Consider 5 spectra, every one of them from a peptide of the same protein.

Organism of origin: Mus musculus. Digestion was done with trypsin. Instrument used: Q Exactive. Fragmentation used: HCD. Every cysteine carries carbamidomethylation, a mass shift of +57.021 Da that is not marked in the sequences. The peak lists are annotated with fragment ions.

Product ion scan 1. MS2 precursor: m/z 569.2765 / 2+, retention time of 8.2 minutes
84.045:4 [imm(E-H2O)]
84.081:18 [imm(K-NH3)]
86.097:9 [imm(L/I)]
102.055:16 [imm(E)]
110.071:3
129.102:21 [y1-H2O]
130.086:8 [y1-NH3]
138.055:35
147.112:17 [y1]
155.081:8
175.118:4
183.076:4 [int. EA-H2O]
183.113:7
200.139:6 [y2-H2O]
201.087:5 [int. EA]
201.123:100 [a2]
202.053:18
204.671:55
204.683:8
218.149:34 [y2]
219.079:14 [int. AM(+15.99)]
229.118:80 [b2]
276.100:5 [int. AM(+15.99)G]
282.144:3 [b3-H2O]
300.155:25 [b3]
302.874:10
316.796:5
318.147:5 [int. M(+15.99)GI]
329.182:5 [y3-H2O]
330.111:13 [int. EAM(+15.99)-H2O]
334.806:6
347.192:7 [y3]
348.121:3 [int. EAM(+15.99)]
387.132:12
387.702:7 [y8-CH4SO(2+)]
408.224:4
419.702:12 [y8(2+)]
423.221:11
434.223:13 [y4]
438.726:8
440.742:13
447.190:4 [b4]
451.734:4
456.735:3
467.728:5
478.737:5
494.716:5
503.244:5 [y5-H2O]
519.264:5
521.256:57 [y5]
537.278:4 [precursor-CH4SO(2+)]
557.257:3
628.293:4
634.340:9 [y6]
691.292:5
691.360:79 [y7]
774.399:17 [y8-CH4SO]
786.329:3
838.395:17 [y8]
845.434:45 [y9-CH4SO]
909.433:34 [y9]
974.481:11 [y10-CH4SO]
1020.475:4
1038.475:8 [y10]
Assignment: VEAM(+15.99)GISSEAK 99%

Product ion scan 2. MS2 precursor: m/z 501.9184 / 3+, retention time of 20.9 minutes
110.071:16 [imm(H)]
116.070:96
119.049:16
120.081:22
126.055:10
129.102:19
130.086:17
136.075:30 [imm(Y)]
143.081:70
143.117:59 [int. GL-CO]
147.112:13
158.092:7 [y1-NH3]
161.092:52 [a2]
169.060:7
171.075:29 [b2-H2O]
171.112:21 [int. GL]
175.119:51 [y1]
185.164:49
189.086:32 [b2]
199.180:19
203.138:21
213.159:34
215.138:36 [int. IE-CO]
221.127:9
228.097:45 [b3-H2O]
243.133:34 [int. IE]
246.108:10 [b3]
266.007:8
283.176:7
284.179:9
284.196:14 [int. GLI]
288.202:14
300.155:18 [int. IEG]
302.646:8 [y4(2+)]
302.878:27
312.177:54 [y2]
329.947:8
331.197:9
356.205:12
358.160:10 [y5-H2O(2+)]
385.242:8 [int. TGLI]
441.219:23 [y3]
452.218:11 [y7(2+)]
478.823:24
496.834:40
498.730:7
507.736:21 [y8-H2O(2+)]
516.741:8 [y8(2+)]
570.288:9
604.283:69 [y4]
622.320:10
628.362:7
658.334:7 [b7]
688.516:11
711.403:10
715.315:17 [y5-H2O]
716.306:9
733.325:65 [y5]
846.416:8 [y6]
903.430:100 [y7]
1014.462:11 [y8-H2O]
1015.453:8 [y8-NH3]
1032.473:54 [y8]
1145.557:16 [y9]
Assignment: STGLIEGLEYEHR 99%

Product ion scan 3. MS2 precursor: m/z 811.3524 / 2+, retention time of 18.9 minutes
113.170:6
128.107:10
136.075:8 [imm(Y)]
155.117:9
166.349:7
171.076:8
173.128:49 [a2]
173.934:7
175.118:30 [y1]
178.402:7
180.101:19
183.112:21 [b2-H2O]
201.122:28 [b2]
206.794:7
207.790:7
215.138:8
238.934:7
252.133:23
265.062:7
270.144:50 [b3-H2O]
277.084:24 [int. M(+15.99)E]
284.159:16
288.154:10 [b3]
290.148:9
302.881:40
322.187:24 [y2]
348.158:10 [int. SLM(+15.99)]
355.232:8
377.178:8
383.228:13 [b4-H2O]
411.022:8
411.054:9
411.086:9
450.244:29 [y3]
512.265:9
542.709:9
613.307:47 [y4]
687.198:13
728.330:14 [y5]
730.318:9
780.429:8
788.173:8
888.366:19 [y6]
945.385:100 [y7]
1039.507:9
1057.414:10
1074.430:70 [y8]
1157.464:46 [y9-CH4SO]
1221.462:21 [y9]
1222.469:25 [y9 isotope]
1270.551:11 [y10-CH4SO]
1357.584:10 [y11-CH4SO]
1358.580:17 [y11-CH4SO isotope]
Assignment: VTSLM(+15.99)EGCDYQFR 99%

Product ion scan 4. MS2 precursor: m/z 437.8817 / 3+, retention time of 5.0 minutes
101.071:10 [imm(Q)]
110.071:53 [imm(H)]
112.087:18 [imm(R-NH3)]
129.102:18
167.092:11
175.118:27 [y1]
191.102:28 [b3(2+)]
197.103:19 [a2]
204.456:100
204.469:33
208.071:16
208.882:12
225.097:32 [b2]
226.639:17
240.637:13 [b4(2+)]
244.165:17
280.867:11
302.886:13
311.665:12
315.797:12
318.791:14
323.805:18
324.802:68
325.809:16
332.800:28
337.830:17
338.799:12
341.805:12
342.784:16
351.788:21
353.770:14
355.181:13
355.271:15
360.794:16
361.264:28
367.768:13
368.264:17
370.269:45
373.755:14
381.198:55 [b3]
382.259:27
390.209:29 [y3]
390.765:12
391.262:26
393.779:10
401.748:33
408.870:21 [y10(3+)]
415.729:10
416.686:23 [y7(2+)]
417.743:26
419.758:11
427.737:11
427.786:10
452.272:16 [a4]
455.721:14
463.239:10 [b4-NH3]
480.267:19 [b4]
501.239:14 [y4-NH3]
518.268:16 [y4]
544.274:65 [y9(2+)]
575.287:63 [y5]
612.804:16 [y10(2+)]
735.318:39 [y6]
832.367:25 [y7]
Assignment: SHRVPCGQNTR 99%

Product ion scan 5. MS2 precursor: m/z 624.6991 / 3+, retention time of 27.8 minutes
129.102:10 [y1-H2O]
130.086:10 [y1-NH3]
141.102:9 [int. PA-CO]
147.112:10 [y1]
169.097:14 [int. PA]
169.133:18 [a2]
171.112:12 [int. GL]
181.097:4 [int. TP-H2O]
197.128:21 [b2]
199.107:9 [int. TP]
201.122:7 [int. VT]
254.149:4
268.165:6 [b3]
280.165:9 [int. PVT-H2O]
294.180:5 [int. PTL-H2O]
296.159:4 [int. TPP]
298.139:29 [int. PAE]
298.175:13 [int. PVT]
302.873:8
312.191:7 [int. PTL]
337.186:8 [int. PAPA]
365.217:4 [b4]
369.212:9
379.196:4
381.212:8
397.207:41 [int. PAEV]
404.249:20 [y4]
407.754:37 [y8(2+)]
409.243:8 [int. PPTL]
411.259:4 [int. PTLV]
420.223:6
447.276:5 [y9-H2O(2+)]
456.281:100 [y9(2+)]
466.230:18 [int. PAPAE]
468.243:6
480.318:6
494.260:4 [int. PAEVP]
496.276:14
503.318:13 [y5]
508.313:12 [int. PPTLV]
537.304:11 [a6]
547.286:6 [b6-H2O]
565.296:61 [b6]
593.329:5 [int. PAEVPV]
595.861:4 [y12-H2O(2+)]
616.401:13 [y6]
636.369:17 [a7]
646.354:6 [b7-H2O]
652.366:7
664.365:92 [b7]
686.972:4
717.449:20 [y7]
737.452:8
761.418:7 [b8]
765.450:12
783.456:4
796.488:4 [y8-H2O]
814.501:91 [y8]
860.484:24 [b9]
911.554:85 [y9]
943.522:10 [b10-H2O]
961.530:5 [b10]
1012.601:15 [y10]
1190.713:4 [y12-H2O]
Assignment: VPAPAEVPVTPPTLVSGLK 98%

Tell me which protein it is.
Titin (Ttn, A2ASS6).